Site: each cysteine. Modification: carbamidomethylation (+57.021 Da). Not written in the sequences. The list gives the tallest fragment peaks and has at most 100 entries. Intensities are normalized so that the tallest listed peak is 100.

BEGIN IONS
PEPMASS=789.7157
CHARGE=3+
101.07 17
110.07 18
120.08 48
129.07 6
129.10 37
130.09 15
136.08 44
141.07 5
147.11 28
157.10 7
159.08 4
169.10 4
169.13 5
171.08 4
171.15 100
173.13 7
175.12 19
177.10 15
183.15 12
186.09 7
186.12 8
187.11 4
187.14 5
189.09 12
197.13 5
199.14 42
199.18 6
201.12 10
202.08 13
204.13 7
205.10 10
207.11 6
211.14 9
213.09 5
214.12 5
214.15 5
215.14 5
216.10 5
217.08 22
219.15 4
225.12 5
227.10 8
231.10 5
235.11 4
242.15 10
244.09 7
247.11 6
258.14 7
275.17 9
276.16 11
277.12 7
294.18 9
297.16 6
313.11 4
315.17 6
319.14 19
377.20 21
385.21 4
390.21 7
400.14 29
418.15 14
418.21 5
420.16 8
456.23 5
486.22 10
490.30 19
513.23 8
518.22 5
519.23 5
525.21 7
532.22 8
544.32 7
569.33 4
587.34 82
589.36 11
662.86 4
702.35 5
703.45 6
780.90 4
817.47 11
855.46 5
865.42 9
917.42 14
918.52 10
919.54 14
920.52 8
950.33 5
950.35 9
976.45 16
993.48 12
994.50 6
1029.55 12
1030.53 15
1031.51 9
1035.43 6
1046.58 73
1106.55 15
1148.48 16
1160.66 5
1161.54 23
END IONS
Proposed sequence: VVFENHM[+15.9949]M[+15.9949]QLIQYDPLTEK
Match confidence: firm
Modifications: oxidation on M7 and oxidation on M8
Intensity explained: 42%
Residues whose order the peaks leave open: F3-Q9, P15-L16, T17-E18
Fragment matches: 171.15 -> a2, 587.34 -> y5, 120.08 -> Imm-F, 136.08 -> Imm-Y, 199.14 -> b2, 129.10 -> y1-H2O, 147.11 -> y1, 377.20 -> y3, 110.07 -> Imm-H, 101.07 -> Imm-Q, 1148.48 -> b9, 976.45 -> y8-NH3, 1106.55 -> y9, 130.09 -> y1-NH3, 993.48 -> y8, 865.42 -> y7, 294.18 -> y5(2+), 258.14 -> y2-H2O, 702.35 -> y6, 569.33 -> y5-H2O

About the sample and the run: Cleavage enzyme: trypsin. The instrument used was Q Exactive. Charge deconvolution was applied to those fragments whose charge was readable.